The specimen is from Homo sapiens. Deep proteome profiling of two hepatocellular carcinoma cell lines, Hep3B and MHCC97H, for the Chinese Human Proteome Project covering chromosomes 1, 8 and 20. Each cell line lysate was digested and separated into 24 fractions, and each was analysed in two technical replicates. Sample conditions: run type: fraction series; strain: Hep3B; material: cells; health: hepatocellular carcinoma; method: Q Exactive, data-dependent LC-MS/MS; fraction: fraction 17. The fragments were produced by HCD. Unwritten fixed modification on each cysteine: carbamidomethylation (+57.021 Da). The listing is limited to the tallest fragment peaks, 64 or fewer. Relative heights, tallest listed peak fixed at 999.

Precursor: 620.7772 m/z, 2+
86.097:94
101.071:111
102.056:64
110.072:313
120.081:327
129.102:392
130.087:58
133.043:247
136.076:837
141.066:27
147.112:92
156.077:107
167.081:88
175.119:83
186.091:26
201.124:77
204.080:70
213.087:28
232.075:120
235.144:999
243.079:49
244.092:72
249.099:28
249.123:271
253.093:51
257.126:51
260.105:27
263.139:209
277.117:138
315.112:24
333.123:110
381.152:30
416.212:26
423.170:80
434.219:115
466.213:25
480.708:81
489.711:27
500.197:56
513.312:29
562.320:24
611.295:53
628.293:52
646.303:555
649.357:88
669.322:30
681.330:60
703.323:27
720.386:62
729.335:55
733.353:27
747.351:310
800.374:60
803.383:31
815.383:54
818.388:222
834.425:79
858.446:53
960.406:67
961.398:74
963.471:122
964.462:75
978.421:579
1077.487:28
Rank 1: YVCATPDGTEK
Conf.: 0.99
Calculated mass: 1239.5442 Da; Intensity explained: 67%; Organism: Homo sapiens; Observed mass: 1239.540 Da
Fragment ions:
y1	147.112
y4	434.219
y6	646.303
y7	747.351
y8	818.388
y9	978.421
y9 2+	489.711
y10	1077.487
b2	263.139
b3	423.170
y1-H2O	129.102
y1-NH3	130.087
y4-H2O	416.212
y6-H2O	628.293
y7-H2O	729.335
y8-H2O	800.374
y9-H2O	960.406
y9-NH3	961.398
y9-H2O 2+	480.708
a2	235.144
internal CA-CO	204.080
internal PD	213.087
internal CA	232.075
internal VC	260.105
internal CAT-H2O	315.112
internal CAT	333.123
internal PDGTE	500.197
imm E	102.056
imm C(cam)	133.043
imm Y	136.076